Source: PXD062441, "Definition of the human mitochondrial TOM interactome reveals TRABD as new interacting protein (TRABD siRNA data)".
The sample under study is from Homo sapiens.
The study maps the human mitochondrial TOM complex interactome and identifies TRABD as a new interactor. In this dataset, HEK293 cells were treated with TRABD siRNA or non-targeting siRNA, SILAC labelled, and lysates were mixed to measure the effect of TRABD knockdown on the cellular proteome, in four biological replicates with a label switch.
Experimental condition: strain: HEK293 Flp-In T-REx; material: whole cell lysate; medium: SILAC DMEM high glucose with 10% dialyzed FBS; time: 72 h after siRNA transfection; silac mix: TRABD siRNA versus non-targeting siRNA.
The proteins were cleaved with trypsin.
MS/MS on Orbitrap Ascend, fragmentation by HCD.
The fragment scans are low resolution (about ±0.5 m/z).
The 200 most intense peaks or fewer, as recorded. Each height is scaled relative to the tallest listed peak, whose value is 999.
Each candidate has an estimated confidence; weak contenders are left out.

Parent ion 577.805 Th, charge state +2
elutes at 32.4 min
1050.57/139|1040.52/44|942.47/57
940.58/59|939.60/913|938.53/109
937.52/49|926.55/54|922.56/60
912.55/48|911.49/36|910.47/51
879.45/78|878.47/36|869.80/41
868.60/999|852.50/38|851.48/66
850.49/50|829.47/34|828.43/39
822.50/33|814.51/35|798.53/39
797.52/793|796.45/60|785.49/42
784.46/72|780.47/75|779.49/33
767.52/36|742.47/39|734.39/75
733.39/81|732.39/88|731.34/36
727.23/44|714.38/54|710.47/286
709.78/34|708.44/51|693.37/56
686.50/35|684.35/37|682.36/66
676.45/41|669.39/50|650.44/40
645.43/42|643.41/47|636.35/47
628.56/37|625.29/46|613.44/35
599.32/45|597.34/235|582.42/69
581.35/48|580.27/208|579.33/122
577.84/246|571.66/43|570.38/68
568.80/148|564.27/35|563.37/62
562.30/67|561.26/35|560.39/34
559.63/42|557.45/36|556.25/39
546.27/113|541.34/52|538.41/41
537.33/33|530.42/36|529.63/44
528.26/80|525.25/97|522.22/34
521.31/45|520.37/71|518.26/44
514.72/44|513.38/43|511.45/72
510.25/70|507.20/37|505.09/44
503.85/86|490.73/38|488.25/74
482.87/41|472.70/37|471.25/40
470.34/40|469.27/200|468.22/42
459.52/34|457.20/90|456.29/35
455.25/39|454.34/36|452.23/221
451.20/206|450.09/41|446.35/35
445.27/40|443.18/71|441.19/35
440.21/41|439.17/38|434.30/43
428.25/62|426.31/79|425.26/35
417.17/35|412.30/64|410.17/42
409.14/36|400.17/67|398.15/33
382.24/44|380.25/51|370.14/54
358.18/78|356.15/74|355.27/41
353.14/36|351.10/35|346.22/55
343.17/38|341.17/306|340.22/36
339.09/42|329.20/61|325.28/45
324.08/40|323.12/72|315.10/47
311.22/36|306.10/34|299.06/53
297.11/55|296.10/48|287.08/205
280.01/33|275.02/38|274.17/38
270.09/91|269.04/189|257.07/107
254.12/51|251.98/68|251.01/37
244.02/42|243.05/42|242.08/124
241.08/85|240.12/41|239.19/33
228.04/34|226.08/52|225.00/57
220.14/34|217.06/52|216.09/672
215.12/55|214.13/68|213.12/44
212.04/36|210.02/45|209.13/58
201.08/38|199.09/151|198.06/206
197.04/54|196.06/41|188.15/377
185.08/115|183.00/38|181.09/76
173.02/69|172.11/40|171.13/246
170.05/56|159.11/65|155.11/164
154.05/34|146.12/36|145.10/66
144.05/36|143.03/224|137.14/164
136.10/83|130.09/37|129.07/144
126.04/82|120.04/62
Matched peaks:
155.11 → y(1) +K[+8.0142]
341.17 → y(2) +W
469.27 → y(3) +Q
597.34 → y(4) +Q
710.47 → y(5) +L
797.52 → y(6) +S
868.60 → y(7) +A
939.60 → y(8) +A
216.09 → b(2) +NT
287.08 → b(3) +A
358.18 → b(4) +A
445.27 → b(5) +S
814.51 → b(8) +LQQ
137.14 → y(1)-H2O
451.20 → y(3)-H2O
452.23 → y(3)-NH3
580.27 → y(4)-NH3
779.49 → y(6)-H2O
850.49 → y(7)-H2O
198.06 → b(2)-H2O
269.04 → b(3)-H2O
796.45 → b(8)-H2O
188.15 → a(2)
568.80 → p-H2O²⁺
159.11 → immonium W
581.35 → y(4)-NH3 M+1
798.53 → y(6) M+1
940.58 → y(8) M+1
Likeliest peptide: NTAASLQQWK[+8.0142] (very strong, 99%)
PTMs: a heavy SILAC label on K10 | Calculated monoisotopic mass: 1153.5971 Da | Explained intensity: 42% | Backbone bonds with an ion: 8 of 9 | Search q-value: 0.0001 | From protein: Survival motor neuron protein (SMN1, Q16637) | Position in protein: 84-93 | Species: Homo sapiens